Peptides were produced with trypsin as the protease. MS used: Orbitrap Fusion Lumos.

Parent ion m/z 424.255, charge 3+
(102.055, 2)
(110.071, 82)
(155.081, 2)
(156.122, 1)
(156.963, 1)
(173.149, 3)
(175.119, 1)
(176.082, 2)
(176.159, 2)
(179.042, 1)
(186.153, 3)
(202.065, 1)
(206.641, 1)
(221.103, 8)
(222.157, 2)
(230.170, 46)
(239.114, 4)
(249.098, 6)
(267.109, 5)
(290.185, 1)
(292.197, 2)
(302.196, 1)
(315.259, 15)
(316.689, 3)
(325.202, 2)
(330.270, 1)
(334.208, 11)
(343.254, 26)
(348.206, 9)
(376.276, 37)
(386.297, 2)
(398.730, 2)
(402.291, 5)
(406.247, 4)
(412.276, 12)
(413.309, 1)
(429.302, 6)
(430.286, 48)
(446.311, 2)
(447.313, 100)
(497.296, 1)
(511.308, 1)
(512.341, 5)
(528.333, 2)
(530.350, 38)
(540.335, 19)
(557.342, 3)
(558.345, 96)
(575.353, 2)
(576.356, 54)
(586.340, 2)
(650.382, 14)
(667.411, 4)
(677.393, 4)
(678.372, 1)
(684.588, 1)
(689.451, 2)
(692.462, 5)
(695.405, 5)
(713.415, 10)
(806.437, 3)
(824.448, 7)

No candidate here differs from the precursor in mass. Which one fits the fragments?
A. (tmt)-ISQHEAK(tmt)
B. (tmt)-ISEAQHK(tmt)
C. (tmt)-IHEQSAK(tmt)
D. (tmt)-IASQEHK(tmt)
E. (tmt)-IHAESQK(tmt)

A, peptide (tmt)-ISQHEAK(tmt). Matching the b and y ions to the spectrum gives 10 for A, 3 for B, 4 for C, 2 for D and 2 for E.

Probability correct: 99%
Annotation: 447.313 is y2 | 558.345 is b3 | 110.071 is immonium H | 576.356 is y3 | 430.286 is b2 | 230.170 is tag ion | 530.350 is a3 | 376.276 is y1 | 343.254 is b1 | 540.335 is b3-H2O | 315.259 is a1 | 412.276 is b2-H2O | 713.415 is y4 | 348.206 is b4++ | 824.448 is b5 | 249.098 is HE-H2O internal | 429.302 is y2-H2O | 695.405 is b4 | 402.291 is a2 | 267.109 is HE internal | 677.393 is b4-H2O | 239.114 is HE-CO internal | 667.411 is a4 | 806.437 is b5-H2O | 102.055 is immonium E | 678.372 is b4-NH3